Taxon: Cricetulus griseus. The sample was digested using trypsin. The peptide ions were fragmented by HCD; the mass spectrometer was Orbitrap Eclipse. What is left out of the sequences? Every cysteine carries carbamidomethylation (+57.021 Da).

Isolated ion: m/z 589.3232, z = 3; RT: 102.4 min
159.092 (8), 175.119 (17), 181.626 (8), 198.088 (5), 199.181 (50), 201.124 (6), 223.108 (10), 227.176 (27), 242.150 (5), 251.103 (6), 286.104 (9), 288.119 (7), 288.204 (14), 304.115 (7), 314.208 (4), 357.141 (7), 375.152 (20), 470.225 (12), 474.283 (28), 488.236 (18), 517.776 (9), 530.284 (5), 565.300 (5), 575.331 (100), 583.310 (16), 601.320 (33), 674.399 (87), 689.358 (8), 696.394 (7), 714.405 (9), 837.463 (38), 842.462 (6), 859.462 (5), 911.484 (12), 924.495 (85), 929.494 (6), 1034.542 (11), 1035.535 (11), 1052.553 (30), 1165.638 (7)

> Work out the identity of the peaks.
159.092 (Imm-W), 175.119 (y1), 199.181 (a2), 201.124 (internal-LS), 223.108 (internal-SY-CO), 227.176 (b2), 242.150 (internal-LQ), 251.103 (internal-SY), 286.104 (internal-SSE-H2O), 288.119 (internal-SEA), 288.204 (y2), 304.115 (internal-SSE), 314.208 (b3), 375.152 (internal-SSEA), 474.283 (y3), 517.776 (y8-H2O²⁺), 530.284 (b5), 575.331 (y4), 601.320 (b6), 674.399 (y5), 696.394 (b7-H2O), 714.405 (b7), 837.463 (y6), 842.462 (b8), 911.484 (b9-H2O), 924.495 (y7), 929.494 (b9), 1034.542 (y8-H2O), 1035.535 (y8-NH3), 1052.553 (y8), 1165.638 (y9)

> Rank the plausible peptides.
LLSSEALQSYVTWLR [0.99]

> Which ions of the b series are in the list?
b2, b3, b5, b6, b7, b8 and b9.

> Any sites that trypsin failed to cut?
Zero.

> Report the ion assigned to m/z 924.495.
m/z 924.495 is y7: the last 7 residues (SYVTWLR), charge 1+.

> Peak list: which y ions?
y1, y2, y3, y4, y5, y6, y7, y8 and y9.